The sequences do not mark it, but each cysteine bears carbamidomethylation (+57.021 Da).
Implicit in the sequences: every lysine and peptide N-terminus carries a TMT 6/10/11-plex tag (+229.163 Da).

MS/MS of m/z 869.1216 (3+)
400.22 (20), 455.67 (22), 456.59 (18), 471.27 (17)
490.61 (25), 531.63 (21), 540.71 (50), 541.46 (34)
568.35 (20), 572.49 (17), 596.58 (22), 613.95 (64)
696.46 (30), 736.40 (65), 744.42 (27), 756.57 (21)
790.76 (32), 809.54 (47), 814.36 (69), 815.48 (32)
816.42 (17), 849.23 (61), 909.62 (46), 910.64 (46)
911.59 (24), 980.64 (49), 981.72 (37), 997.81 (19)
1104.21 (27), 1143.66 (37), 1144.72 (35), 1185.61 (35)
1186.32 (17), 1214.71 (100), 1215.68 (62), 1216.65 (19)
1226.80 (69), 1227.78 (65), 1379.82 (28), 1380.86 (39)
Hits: {"QPLQITSTQPACAAPVELAYAF": "high, 99%"}
PTMs: only the fixed ones
Formula: C115[13C]4H186N27[15N]O35S
Calculated monoisotopic mass: 2604.3461 Da
Cleavages seen: 11 of 21
Taxon: Mus musculus
Fragment assignments: 1226.80 b9, 1227.78 b9 isotope, 849.23 b14 2+, 980.64 y9, 809.54 b5, 910.64 b6, 909.62 y8, 981.72 y9 isotope, 1185.61 b20 2+, 696.46 b4, 1379.82 y13, 911.59 b6 isotope, 400.22 y3, 568.35 b3, 997.81 b7, 471.27 y4

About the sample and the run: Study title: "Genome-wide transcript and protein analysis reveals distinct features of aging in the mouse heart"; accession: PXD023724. The sample derives from Mus musculus. Recorded for this sample: strain: Diversity Outbred; material: heart; mixed in run: 10 mice of ages 6, 12 and 18 months, both sexes. The protein sample was treated with trypsin for digestion. The measurements used Orbitrap Fusion as the mass spectrometer and CID for fragmentation. The fragment scans are low resolution (about ±0.5 m/z).